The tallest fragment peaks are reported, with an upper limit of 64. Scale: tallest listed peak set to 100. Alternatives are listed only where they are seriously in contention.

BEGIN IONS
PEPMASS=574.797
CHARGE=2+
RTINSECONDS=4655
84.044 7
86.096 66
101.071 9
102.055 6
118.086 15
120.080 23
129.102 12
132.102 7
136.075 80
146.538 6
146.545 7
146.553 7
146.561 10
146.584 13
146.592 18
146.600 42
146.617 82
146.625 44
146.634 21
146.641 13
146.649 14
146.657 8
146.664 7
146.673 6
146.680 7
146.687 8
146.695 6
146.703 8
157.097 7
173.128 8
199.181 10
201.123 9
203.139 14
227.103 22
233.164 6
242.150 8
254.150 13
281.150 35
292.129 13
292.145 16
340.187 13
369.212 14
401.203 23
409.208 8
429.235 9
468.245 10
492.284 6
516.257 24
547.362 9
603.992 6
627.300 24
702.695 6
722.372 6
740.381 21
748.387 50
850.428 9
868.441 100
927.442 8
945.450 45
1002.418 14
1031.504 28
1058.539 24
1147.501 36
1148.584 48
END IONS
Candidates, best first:
- LSAEPELQYV (confidence 99%)
Chemical formula: C52H81N11O18
Calculated monoisotopic mass: 1147.5761 Da
Explained intensity: 47%
Taxon: Homo sapiens
Measured neutral mass: 1147.579 Da
Order not shown by the fragments: L1-S2, A3-E4, P5-E6
Fragment matches: immonium E-H2O (84.044), immonium L/I (86.096), immonium Q (101.071), immonium E (102.055), y1 (118.086), immonium Y (136.075), a2 (173.128), b2 (201.123), b3-H2O (254.150), y2 (281.150), int. PEL (340.187), b4 (401.203), y3 (409.208), int. PELQ (468.245), b6 (627.300), b7-H2O (722.372), b7 (740.381), y6 (748.387), b8-H2O (850.428), b8 (868.441), b9 (1031.504), parent (1148.584)

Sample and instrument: This one is from Homo sapiens. No protease was used to prepare these peptides. Recorded on Orbitrap Fusion.